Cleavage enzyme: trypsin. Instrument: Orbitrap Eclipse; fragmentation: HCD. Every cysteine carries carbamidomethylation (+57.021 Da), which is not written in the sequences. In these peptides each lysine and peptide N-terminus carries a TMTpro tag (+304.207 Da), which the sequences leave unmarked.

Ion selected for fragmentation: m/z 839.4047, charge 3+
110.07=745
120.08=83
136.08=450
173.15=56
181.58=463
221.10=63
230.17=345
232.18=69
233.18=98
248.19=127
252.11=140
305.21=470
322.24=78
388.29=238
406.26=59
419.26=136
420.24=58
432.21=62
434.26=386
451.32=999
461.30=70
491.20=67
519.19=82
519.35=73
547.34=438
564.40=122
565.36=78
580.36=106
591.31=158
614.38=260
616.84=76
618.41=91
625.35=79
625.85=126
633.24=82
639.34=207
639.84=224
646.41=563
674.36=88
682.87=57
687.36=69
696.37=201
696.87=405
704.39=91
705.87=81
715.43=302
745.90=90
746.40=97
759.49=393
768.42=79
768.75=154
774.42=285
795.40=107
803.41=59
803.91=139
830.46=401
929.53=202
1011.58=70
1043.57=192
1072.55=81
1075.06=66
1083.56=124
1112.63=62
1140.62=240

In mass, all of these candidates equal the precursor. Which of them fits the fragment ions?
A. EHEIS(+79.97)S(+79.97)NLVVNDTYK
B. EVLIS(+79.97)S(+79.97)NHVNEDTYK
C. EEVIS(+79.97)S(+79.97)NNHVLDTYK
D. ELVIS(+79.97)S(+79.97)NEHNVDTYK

Candidate D, ELVIS(+79.97)S(+79.97)NEHNVDTYK. b and y ions matched in the spectrum: 6 for A, 7 for B, 6 for C and 10 for D.

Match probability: 99%
Fragment ions: 451.32 = y(1), 110.07 = imm(H), 646.41 = b(3), 305.21 = cleaved tag, 136.08 = imm(Y), 547.34 = b(2), 830.46 = y(4), 759.49 = b(4), 434.26 = b(1), 715.43 = y(3), 614.38 = y(2), 929.53 = y(5), 1043.57 = y(6), 252.11 = internal-HN, 618.41 = a(3), 519.35 = a(2), 406.26 = a(1)